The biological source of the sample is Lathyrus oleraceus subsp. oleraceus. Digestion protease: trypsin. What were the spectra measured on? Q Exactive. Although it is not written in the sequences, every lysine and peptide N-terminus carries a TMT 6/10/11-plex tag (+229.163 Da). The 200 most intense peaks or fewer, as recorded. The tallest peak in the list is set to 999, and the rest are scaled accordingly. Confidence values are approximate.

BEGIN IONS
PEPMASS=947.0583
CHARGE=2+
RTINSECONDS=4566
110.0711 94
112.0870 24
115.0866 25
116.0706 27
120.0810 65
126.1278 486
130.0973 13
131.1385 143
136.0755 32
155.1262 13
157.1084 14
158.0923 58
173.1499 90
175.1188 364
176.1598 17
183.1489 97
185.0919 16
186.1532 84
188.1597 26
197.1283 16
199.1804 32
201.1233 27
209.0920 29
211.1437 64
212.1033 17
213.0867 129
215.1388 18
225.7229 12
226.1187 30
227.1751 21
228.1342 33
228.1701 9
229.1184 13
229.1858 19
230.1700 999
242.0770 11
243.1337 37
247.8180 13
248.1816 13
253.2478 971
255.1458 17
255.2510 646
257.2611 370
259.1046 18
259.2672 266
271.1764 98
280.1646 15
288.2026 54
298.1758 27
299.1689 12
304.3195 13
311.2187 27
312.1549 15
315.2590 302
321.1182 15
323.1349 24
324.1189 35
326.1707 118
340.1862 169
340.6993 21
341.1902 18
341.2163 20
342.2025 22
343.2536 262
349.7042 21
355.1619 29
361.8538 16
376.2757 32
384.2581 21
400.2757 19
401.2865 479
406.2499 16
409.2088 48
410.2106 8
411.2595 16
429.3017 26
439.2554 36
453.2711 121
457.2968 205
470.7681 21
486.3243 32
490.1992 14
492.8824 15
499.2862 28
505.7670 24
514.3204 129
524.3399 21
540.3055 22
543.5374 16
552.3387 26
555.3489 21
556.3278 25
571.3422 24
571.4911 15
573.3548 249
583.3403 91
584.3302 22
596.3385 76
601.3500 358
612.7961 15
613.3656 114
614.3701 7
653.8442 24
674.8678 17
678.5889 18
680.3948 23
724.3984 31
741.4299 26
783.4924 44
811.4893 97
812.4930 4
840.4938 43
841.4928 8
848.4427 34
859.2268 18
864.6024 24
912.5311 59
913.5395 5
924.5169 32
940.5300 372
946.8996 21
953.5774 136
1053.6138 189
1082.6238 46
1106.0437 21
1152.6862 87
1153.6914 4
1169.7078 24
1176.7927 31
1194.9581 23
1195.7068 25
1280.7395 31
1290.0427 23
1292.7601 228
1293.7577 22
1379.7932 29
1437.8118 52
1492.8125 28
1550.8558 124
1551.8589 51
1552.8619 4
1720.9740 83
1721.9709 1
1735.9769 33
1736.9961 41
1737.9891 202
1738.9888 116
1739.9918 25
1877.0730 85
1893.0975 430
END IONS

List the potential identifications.
1) INGSPIELVQPDILR - 99%

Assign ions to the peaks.
175.1188 → y1
288.2026 → y2
401.2865 → y3
613.3656 → y5
741.4299 → y6
840.4938 → y7
953.5774 → y8
1082.6238 → y9
1195.7068 → y10
1292.7601 → y11
1379.7932 → y12
1550.8558 → y14
343.2536 → b1
457.2968 → b2
514.3204 → b3
601.3500 → b4
811.4893 → b6
940.5300 → b7
1053.6138 → b8
1152.6862 → b9
1280.7395 → b10
1492.8125 → b12
157.1084 → y1-18
158.0923 → y1-17
271.1764 → y2-17
384.2581 → y3-17
499.2862 → y4-17
596.3385 → y5-17
724.3984 → y6-17
583.3403 → b4-18
584.3302 → b4-17
680.3948 → b5-18
315.2590 → a1
429.3017 → a2
486.3243 → a3
573.3548 → a4
783.4924 → a6
912.5311 → a7
1893.0975 → precursor
259.1046 → internal NGS
280.1646 → internal SPI-18
298.1758 → internal SPI
326.1707 → internal PDI
340.1862 → internal PIE
341.2163 → internal LVQ
342.2025 → internal ELV
439.2554 → internal PDIL
453.2711 → internal PIEL
552.3387 → internal PIELV
112.0870 → imm. R-17
230.1700 → whole tag
126.1278 → reporter ion
131.1385 → reporter ion
341.1902 → internal PIE iso1
614.3701 → y5 iso1
812.4930 → b6 iso1
841.4928 → y7 iso1
913.5395 → a7 iso1
1153.6914 → b9 iso1
1293.7577 → y11 iso1
1551.8589 → y14 iso1
1552.8619 → y14 iso2

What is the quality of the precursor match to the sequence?
Theory gives m/z 947.0540; the error is then +4.6 ppm.

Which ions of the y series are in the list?
y1, y2, y3, y5, y6, y7, y8, y9, y10, y11, y12 and y14.

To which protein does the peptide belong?
40S ribosomal protein S16 (KIW84_070199, A0A9D4VFD8, Pisum sativum), residues 28 to 42.